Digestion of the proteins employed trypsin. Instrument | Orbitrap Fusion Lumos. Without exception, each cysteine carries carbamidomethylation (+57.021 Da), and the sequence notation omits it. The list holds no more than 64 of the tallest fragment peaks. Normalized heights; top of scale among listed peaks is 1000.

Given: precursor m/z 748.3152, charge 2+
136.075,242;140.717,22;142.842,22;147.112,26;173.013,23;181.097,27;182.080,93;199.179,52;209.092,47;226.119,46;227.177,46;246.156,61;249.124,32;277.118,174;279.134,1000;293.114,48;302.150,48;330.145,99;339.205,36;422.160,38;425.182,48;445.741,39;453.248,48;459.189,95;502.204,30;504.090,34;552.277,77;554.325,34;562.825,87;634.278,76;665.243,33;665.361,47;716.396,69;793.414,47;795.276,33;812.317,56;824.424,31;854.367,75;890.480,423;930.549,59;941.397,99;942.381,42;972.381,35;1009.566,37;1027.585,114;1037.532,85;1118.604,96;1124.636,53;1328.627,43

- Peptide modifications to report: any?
  The answer is no.

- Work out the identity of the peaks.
  136.075,imm(Y)
182.080,y1
279.134,y2
293.114,b2
422.160,b3
425.182,internal NFY
665.243,b5
795.276,b6-NH3
812.317,b6

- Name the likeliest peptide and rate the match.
  - YEEENFYLEPY [0.99]